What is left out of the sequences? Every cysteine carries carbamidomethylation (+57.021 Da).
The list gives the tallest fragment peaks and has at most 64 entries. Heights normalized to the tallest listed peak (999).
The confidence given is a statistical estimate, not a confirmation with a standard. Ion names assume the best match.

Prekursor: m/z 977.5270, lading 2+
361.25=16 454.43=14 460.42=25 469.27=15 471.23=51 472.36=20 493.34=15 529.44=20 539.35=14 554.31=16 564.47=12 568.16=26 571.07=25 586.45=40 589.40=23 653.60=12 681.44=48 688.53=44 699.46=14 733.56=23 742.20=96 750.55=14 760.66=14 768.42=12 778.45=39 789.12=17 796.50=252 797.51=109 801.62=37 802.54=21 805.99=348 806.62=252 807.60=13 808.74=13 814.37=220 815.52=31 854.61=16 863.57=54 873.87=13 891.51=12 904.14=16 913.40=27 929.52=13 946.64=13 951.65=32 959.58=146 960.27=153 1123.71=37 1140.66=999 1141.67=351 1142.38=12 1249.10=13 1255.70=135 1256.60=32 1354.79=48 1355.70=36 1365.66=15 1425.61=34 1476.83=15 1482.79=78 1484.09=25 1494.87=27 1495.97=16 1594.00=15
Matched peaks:
mz,ion
361.25,y2
460.42,y3
571.07,y9++
589.40,y4
681.44,b7-H2O
688.53,y5
742.20,y13++
796.50,b8-H2O
797.51,b8-H2O 13C
801.62,y6
802.54,y6 13C
805.99,y14++
814.37,b8
815.52,b8 13C
863.57,y15++
1123.71,y9-NH3
1140.66,y9
1141.67,y9 13C
1255.70,y10
1256.60,y10 13C
1354.79,y11
1355.70,y11 13C
1476.83,b14-H2O
1482.79,y13
1494.87,b14
1495.97,b14 13C
Ranking:
- EVDKGAVDPNKLVEVWR: secure, 99%
Formula: C87H140N24O27
Monoisotopic mass: 1953.0320 Da
Mass error: +3.8 ppm
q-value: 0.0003

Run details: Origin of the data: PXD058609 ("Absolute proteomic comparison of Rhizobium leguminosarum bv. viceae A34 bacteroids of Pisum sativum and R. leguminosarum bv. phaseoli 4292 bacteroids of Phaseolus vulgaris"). Recorded for this sample: material: root nodule bacteroids. Protease used: trypsin. Spectra were recorded on LTQ Orbitrap using CID fragmentation. Fragment masses are of low resolution, good to about 0.5 m/z.